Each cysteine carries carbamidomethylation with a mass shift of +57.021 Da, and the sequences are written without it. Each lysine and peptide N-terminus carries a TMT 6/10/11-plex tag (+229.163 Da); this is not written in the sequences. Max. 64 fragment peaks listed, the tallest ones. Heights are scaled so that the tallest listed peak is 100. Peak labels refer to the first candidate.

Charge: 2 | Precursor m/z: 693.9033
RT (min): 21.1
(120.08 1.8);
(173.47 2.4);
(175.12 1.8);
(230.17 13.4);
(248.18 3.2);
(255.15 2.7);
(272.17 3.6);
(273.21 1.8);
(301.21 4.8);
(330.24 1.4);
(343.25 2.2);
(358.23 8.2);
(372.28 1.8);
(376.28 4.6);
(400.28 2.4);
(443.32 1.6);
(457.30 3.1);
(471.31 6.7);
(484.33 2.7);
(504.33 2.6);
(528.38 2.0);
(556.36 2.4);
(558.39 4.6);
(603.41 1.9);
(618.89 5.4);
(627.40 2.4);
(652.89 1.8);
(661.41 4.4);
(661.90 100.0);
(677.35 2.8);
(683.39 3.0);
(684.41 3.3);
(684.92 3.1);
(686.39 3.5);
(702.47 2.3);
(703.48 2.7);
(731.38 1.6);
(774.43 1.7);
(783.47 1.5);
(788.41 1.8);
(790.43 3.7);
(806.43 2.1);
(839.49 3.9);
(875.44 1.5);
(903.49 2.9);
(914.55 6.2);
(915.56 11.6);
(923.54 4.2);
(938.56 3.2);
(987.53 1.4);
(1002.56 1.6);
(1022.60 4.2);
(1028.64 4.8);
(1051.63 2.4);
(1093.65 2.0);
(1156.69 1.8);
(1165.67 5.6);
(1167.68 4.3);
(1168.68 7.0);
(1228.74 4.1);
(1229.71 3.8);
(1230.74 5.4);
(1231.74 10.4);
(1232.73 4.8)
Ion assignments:
  175.12 y_1+ +R
  272.17 y_2+ +P
  484.33 y_4+ +VI
  987.53 y_9+
  301.21 b_1+ +A
  400.28 b_2+ +V
  457.30 b_3+ +G
  556.36 b_4+ +V
  627.40 b_5+ +A
  774.43 b_6+ +M(ox)
  903.49 b_7+ +E
  1002.56 b_8+ +V
  255.15 y_2-NH3+
  923.54 y_9-CH4SO+
  1022.60 y_10-CH4SO+
  839.49 b_7-CH4SO+
  938.56 b_8-CH4SO+
  1051.63 b_9-CH4SO+
  273.21 a_1+
  372.28 a_2+
  661.90 precursor-CH4SO++
  230.17 tag ion
Best match: AVGVAM(ox)EVIPR, 0.90
Modifications: oxidation on M6; Formula: C58[13C]4H108N15[15N]O17S; Precursor error: +1.2 ppm; Share of listed intensity explained: 51%; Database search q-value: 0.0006; Protein match: T-complex protein 1 subunit gamma (CHLRE_10g443250v5, A8II42); Residues: 438-448; Order not fixed by the main ion series: none
Probable co-eluting peptide: QLPDVVQK [z=2] - y_1+ 376.28, b_2+ 471.31, y_2+ 504.33, y_3+ 603.41, b_4+ 683.39, y_4+ 702.47, y_6+ 914.55

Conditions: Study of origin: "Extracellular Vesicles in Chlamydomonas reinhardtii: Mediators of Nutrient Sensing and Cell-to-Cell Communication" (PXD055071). The sample was sourced from Chlamydomonas reinhardtii. Recorded for this sample: material: extracellular vesicles from culture medium. The digest was prepared with trypsin. Fragmentation was carried out by HCD, with Orbitrap Fusion as the instrument.